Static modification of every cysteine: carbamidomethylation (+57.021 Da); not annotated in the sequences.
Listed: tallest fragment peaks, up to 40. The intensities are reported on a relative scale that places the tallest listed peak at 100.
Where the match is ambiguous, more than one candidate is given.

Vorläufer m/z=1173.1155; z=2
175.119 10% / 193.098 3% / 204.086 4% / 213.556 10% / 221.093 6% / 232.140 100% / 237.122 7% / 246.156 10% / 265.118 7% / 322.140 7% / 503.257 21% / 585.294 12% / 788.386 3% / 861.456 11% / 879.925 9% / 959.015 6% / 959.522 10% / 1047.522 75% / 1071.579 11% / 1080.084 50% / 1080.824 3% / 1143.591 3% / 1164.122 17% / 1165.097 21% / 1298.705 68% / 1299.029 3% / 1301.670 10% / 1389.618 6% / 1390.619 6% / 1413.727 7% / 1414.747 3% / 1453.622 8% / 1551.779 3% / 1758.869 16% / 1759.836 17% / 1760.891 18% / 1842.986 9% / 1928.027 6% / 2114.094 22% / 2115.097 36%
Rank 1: ADLERPIHDGGLGILGVEGVDGR (0.90)
PTMs: none; Theoretical neutral mass: 2344.2135 Da; Error: +1.2 ppm; Matched intensity: 70%; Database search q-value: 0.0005; Protein match: Lipoxygenase domain-containing protein (DPMN_013216, A0A9D4N7C5); Residues whose order the peaks leave open: A1-D2, L3-E4, P6-H8, G10-L12, G13-L15, G16-E18, G19-D21
Peak labels:
  175.119 y1
  232.140 y2
  503.257 y5
  788.386 y8
  1071.579 y11
  1298.705 y14
  1413.727 y15
  959.015 y19++
  1080.084 y21++
  585.294 b5
  1047.522 b9
  1842.986 b18
  2114.094 b21
  1164.122 parent-H2O++
  959.522 y19++ isotope
  2115.097 b21 isotope

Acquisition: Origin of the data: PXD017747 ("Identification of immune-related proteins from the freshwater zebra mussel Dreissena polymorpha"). The biological material was derived from Dreissena polymorpha. Enzyme used for proteolysis: trypsin. The instrument in this experiment was Q Exactive HF.